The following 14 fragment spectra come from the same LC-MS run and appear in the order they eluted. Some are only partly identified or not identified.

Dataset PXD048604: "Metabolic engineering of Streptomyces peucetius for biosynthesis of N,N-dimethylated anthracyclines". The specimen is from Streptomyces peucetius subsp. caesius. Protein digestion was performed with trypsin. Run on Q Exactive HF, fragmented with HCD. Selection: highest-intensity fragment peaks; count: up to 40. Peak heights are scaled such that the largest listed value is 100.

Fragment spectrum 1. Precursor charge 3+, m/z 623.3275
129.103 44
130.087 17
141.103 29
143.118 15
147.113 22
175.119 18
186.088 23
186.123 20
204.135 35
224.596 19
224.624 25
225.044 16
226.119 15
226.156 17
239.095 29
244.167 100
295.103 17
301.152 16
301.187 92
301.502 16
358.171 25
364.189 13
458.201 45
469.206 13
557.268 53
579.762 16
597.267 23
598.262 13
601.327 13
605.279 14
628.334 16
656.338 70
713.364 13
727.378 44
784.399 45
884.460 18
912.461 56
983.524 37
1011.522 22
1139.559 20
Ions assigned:
- 147.11: y1 +K
- 244.17: y2 +P
- 601.33: y5 +GK(cam)D
- 458.20: b4
- 557.27: b5 +V
- 656.34: b6 +V
- 727.38: b7 +A
- 364.19: b7 2+
- 784.40: b8 +G
- 912.46: b9 +Q
- 1011.52: b10 +V
- 129.10: y1-H2O
- 130.09: y1-NH3
- 226.16: y2-H2O
- 884.46: a9
- 983.52: a10
- 186.09: GQ internal
- 301.15: K(cam)D internal
- 358.17: GK(cam)D internal
Match: REGDVVAGQVQQGK(cam)DPK
P(correct): 60%
Next best: REGDVVAGQVQQGKD(cam)PK (confidence 10%)
The fragments leave the site open.

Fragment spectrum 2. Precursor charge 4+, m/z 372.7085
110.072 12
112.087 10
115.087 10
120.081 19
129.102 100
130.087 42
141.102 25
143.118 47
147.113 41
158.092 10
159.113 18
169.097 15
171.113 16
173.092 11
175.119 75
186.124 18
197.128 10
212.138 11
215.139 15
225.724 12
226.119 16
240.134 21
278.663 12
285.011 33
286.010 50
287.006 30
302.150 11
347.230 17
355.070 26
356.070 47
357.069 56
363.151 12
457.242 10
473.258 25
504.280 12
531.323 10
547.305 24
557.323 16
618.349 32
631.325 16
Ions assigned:
- 147.11: y1 +K
- 347.23: y3 +SL
- 547.31: y5 +AE
- 618.35: y6 +A
- 171.11: b2 +VA
- 278.66: b5 2+ +K(cam)EA
- 129.10: y1-H2O
- 130.09: y1-NH3
- 143.12: a2
- 457.24: AK(cam)EA internal
Match: VAK(cam)EAADKAAESLK
P(correct): 10%
Next best: VAKEAADK(cam)AAESLK (confidence 10%); (cam)-VAKEAADKAAESLK (confidence 10%)
The fragments leave the site open.

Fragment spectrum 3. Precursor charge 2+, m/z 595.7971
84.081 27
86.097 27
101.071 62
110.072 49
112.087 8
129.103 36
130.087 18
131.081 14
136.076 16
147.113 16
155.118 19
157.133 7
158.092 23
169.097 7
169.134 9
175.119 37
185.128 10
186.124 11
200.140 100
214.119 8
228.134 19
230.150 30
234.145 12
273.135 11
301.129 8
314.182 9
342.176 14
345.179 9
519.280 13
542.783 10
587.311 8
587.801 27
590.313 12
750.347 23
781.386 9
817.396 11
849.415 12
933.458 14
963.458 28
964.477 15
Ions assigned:
- 147.11: y1 +K
- 234.15: y2 +S
- 519.28: y5 +GVE
- 590.31: y6 +A
- 750.35: y7 +C(cam)
- 849.42: y8 +V
- 963.46: y9 +N
- 228.13: b2 +(cam)-AV
- 342.18: b3 +N
- 129.10: y1-H2O
- 130.09: y1-NH3
- 345.18: y3-H2O
- 101.07: a1
- 200.14: a2
- 314.18: a3
- 186.12: VN-CO internal
- 214.12: VN internal
- 84.08: immonium K-NH3
Match: (cam)-AVNVC(cam)AGVESK
P(correct): 70%
Next best: none in contention

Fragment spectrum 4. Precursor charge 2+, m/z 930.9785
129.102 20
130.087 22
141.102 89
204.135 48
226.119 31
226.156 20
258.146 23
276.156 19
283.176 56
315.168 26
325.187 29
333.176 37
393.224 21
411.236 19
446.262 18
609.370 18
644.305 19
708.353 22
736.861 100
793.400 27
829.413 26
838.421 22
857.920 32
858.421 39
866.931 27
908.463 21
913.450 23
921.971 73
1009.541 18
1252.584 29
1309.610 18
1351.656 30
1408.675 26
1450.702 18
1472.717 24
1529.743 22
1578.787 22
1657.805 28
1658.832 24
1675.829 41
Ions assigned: no assignments
Match: not identified

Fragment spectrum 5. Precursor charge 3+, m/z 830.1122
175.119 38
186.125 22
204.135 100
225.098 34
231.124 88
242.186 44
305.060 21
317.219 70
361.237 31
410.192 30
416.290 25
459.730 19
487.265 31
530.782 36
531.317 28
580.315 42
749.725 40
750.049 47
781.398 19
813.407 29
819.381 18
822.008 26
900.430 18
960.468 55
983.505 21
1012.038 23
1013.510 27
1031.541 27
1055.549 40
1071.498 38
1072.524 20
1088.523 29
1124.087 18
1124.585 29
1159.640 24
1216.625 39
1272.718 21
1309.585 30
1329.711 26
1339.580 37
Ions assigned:
- 204.14: y2 +GK
- 317.22: y3 +I
- 416.29: y4 +V
- 531.32: y5 +D
- 960.47: y9
- 1088.52: y10 +Q
- 1216.63: y11 +K
- 1329.71: y12 +I
- 983.51: y18 2+
- 1012.04: y19 2+ +G
- 1055.55: y20 2+ +S
- 1124.09: y21 2+ +H
- 749.73: y21 3+
- 242.19: b2 +LK
- 530.78: b10 2+
- 1159.64: b11 +V
- 580.32: b11 2+
- 1272.72: b12 +I
- 186.13: y2-H2O
- 1071.50: y10-NH3
- 361.24: b3-H2O
- 225.10: HS internal
- 1124.59: y21 2+ iso1
Match: LKHSGASLHEVIKQGQEN(deam)DVIGK
P(correct): 90%
Next best: LKHSGASLHEVIKQGQ(deam)ENDVIGK (confidence 5%)
The fragments leave the site open.

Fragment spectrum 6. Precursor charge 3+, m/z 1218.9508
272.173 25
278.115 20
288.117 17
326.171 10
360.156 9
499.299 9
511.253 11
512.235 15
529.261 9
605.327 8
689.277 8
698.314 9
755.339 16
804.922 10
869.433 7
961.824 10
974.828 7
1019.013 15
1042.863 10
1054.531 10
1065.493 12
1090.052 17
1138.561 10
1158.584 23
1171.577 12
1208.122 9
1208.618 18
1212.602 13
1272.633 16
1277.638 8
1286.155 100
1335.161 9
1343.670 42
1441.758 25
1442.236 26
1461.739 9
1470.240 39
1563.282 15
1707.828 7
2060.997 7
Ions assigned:
- 605.33: y5
- 804.92: y14 2+
- 1019.01: y18 2+
- 1054.53: y19 2+ +A
- 1090.05: y20 2+ +A
- 1158.58: y21 2+ +H
- 1208.12: y22 2+ +V
- 1286.16: y24 2+ +GV
- 1343.67: y25 2+ +N(deam)
- 1441.76: y27 2+ +PV
- 1470.24: y28 2+ +G
- 1563.28: y29 2+ +W
- 529.26: b5
- 1277.64: y24-NH3 2+
- 1335.16: y25-NH3 2+
- 1461.74: y28-NH3 2+
- 326.17: b3-NH3
- 511.25: b5-H2O
- 512.24: b5-NH3
- 698.31: b6-NH3
- 755.34: b7-NH3
- 1065.49: b10-H2O
- 1212.60: precursor-H2O 3+
- 288.12: TGE internal
- 1208.62: y22 2+ iso1
Match: QITGEWGPVN(deam)GVVHAAGIEEGRNFSLLSETTVER via the M+1 peak
P(correct): 90%
Next best: none in contention

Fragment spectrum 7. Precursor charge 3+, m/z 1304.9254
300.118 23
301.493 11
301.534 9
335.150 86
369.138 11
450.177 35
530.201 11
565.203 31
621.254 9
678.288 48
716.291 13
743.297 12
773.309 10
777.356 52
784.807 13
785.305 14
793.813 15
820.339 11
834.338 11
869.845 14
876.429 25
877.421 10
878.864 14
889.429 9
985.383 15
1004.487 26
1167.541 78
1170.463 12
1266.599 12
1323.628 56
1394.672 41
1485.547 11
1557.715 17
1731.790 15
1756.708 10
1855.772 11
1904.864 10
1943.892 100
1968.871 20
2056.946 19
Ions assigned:
- 335.15: y2 +C(cam)R
- 450.18: y3 +D
- 565.20: y4 +D
- 678.29: y5 +I
- 777.36: y6 +V
- 876.43: y7 +V
- 1004.49: y8 +Q
- 1167.54: y9 +Y
- 1266.60: y10 +V
- 1323.63: y11 +G
- 1394.67: y12 +A
- 1557.72: y13 +Y
- 1731.79: y15 +SS
- 1943.89: y17 +PD
- 2056.95: y18 +L
- 530.20: b5
- 716.29: b6 +W
- 773.31: b7 +G
- 985.38: b9 +PD
- 1170.46: b11 +GQ
- 1485.55: b14 +EAD
- 743.30: b14 2+
- 793.81: b15 2+ +T
- 1756.71: b17 +VA
- 878.86: b17 2+
- 1855.77: b18 +V
- 1968.87: b19 +L
- 784.81: b15-H2O 2+
- 785.31: b15-NH3 2+
- 834.34: b16-H2O 2+
- 869.85: b17-H2O 2+
- 1904.86: b19-CH4SO
- 300.12: PDS internal
- 621.25: PDSSYA internal
Match: TSGHM(ox)WGPDGQEADTVAVLPDSSYAGVYQVVIDDC(cam)R via the M+1 peak
P(correct): 98%
Next best: none in contention

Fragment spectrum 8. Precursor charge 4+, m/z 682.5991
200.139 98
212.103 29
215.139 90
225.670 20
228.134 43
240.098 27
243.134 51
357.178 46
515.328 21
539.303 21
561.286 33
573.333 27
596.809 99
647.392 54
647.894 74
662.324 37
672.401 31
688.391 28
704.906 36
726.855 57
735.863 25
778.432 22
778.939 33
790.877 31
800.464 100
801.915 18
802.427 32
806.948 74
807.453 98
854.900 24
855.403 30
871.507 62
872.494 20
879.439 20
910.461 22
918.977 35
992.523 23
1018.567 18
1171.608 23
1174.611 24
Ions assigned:
- 573.33: y5
- 672.40: y6 +V
- 800.46: y8 +GA
- 871.51: y9 +A
- 1018.57: y10 +F
- 879.44: b9
- 992.52: b10 +L
- 561.29: b11 2+ +E
- 596.81: b12 2+ +A
- 662.32: b13 2+ +M
- 726.86: b14 2+ +E
- 790.88: b15 2+ +Q
- 854.90: b16 2+ +Q
- 1174.61: b12-H2O
- 228.13: GAV internal
- 855.40: b16 2+ iso1
Match: SGIAADRAHLEAMEQQFAGAVQQAVK via the M+1 peak
P(correct): 90%
Next best: none in contention

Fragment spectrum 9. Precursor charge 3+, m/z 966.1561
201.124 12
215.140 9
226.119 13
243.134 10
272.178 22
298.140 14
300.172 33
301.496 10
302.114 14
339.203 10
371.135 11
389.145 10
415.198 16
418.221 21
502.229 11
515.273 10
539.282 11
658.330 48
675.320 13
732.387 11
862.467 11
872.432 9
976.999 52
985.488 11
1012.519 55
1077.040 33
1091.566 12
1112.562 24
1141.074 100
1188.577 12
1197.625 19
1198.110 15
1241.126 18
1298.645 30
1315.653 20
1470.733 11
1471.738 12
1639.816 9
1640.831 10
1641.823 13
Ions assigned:
- 418.22: y3 +WGR
- 675.32: y6 +AGE
- 1315.65: y11
- 658.33: y11 2+
- 977.00: y18 2+
- 1012.52: y19 2+ +A
- 1077.04: y20 2+ +E
- 1112.56: y21 2+ +A
- 1141.07: y22 2+ +G
- 1197.63: y23 2+ +L
- 1241.13: y24 2+ +S
- 1298.65: y25 2+ +D
- 300.17: b2 +LW
- 415.20: b3 +D
- 502.23: b4 +S
- 272.18: a2
- 201.12: SL internal
- 298.14: EAP internal
- 302.11: WD internal
- 339.20: APLG internal
- 371.14: WDS-H2O internal
- 389.15: WDS internal
Match: LWDSLGAEAPLGALADQRVQEAGEWGR via the M+1 peak
P(correct): 90%
Next best: none in contention

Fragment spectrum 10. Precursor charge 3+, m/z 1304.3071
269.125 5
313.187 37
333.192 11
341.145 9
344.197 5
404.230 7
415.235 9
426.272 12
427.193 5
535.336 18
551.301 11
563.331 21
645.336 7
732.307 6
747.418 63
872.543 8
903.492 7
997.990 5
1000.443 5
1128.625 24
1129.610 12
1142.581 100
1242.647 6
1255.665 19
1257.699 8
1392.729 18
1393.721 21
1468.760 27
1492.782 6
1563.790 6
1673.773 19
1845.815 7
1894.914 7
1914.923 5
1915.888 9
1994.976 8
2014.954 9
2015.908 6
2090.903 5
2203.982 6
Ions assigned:
- 333.19: y2 +WK
- 404.23: y3 +A
- 551.30: y4 +F
- 747.42: y6 +PV
- 903.49: y8 +GV
- 1128.63: y10 +PQ
- 1242.65: y11 +N
- 1468.76: y13 +PE
- 1894.91: y18
- 732.31: b6
- 1915.89: b18
- 2014.95: b19 +V
- 415.24: y7-NH3 2+
- 269.13: GPN internal
- 341.15: PEN internal
- 344.20: PVF internal
Match: WASC(cam)NIFSTQDHAAAAIAVGPNGTPENPQGVPVFAWK via the M+2 peak
P(correct): 80%
Next best: WASC(cam)NIFSTQDHAAAAIAVGPN(deam)GTPENPQGVPVFAWK via the M+1 peak (confidence 10%)
Either deamidation, or the instrument picked a heavier isotope.

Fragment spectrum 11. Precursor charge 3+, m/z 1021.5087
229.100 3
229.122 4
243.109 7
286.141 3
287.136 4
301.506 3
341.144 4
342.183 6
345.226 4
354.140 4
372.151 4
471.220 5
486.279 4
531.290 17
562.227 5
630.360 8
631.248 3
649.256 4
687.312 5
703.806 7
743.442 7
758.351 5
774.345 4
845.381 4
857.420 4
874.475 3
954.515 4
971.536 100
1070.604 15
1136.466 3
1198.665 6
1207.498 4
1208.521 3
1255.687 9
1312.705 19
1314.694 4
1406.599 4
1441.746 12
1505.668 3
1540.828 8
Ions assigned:
- 345.23: y3 +VAR
- 531.29: y5 +GE
- 630.36: y6 +V
- 743.44: y7 +L
- 874.48: y8 +M
- 971.54: y9 +P
- 1070.60: y10 +V
- 1198.67: y11 +Q
- 1255.69: y12 +G
- 1312.71: y13 +G
- 1441.75: y14 +E
- 1540.83: y15 +V
- 287.14: b3 +AQS
- 562.23: b6 +SGM
- 649.26: b7 +S
- 229.12: y4-NH3 2+
- 954.52: y9-NH3
- 631.25: b7-H2O
- 229.10: PM internal
- 243.11: GGQ internal
- 286.14: VEG internal
- 342.18: PML internal
- 372.15: EGGQ internal
Match: AQSSGMSP(ox)DQFAQAVVEGGQVPMLVGEVAR via the M+1 peak
P(correct): 60%
Next best: AQSSGM(ox)SPDQFAQAVVEGGQVPMLVGEVAR via the M+1 peak (confidence 30%)
The fragments leave the site open.

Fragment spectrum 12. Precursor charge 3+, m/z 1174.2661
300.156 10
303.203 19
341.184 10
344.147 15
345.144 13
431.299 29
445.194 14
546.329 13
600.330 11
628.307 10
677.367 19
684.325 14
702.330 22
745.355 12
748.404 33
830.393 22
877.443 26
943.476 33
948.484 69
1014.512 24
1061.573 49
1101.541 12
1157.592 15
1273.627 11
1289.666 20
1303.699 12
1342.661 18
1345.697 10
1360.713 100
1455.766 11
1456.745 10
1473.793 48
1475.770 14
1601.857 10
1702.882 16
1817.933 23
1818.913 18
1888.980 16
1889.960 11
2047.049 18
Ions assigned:
- 303.20: y3 +VGK
- 431.30: y4 +K
- 546.33: y5 +D
- 677.37: y6 +M
- 748.40: y7 +A
- 877.44: y8 +E
- 948.48: y9 +A
- 1061.57: y10 +I
- 1303.70: y12 +EL
- 1360.71: y13 +G
- 1473.79: y14 +I
- 1601.86: y15 +Q
- 1817.93: y17 +DT
- 1888.98: y18 +A
- 2047.05: y20 +SA
- 1345.70: y27 2+
- 344.15: b3 +DVE
- 445.19: b4 +T
- 702.33: b6 +KE
- 830.39: b7 +Q
- 943.48: b8 +I
- 1014.51: b9 +A
- 1101.54: b10 +S
- 1273.63: b12 +TA
- 684.33: b6-H2O
- 628.31: b12-H2O 2+
- 1342.66: b13-H2O
- 300.16: IGE internal
- 345.14: DTQ internal
Match: DVETKEQIASTASISAADTQIGELIAEAMDKVGK via the M+1 peak
P(correct): 99%
Next best: none in contention

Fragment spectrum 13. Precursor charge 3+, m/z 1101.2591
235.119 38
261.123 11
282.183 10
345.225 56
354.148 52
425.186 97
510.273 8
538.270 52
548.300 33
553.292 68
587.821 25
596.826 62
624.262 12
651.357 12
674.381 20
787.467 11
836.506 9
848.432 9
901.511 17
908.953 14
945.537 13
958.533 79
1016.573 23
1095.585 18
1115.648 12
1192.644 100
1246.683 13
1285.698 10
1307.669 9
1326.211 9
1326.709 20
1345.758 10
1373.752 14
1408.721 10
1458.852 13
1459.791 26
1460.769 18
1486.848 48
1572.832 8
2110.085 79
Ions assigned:
- 345.23: y3 +VAR
- 674.38: y6 +TLD
- 787.47: y7 +L
- 901.51: y8 +N
- 958.53: y9 +G
- 1095.59: y10 +H
- 548.30: y10 2+
- 1192.64: y11 +P
- 596.83: y11 2+
- 1307.67: y12 +D
- 1408.72: y13 +T
- 1326.21: y24 2+
- 354.15: b3 +C(pyrocam)LP
- 425.19: b4 +A
- 538.27: b5 +L
- 651.36: b6 +L
- 1373.75: b13
- 1486.85: b14 +I
- 587.82: y11-H2O 2+
- 510.27: a5
- 1345.76: a13
- 1458.85: a14
- 235.12: PH internal
- 261.12: PY internal
- 282.18: LPA internal
- 1326.71: y24 2+ iso1
Match: C(pyrocam)LPALLSSPVRPVIPYFTDPHGNLTLDVAR
P(correct): 70%
Next best: none in contention

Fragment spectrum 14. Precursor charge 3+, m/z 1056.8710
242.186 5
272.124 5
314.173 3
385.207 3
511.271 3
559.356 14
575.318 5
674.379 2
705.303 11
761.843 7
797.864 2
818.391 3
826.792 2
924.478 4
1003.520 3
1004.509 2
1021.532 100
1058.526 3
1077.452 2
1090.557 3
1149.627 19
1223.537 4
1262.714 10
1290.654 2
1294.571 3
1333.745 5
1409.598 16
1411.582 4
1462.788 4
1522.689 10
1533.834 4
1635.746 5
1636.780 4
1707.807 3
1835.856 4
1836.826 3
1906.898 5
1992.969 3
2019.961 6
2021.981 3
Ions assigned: no assignments
Match: no confident match